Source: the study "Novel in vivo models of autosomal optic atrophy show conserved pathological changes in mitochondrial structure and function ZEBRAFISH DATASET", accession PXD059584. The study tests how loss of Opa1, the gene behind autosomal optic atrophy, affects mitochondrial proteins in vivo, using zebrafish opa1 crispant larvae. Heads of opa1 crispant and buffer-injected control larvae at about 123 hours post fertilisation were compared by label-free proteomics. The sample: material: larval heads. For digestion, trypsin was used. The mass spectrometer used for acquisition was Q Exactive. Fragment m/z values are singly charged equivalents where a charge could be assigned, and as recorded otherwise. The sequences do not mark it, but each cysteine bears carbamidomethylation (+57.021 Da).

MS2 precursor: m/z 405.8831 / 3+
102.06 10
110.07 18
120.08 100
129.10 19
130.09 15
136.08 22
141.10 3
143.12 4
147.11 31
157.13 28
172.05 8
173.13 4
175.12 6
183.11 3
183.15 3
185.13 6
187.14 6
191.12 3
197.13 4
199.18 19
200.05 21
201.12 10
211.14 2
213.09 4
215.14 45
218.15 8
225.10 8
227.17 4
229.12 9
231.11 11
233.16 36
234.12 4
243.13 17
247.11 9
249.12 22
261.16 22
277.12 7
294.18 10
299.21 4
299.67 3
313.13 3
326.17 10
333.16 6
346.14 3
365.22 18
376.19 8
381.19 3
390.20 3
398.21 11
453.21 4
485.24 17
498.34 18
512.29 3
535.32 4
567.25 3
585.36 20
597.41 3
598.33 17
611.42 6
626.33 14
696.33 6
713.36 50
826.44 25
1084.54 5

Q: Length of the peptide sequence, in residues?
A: It contains 10 residues.

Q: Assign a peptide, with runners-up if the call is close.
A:
#1 LEFLDLSHNK, probability 0.99

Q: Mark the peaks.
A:
Imm-E: 102.06
Imm-H: 110.07
Imm-F: 120.08
y1-H2O: 129.10
y1-NH3: 130.09
y1: 147.11
LS-CO internal: 173.13
LS-H2O internal: 183.11
LS internal: 201.12
a2: 215.14
SH internal: 225.10
LD internal: 229.12
y4-H2O 2+: 234.12
b2: 243.13
EF-CO internal: 249.12
y2: 261.16
EF internal: 277.12
y5 2+: 299.67
FLD internal: 376.19
y3-NH3: 381.19
b3: 390.20
y3: 398.21
DLSH internal: 453.21
y4: 485.24
y5: 598.33
y6-NH3: 696.33
y6: 713.36
y7: 826.44
y9-H2O: 1084.54

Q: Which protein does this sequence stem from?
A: Similar to Extracellular matrix protein 2 (Matrix glycoprotein SC1/ECM2) (si:dkey-6n6.1, B3DJC8), residues 514 to 523.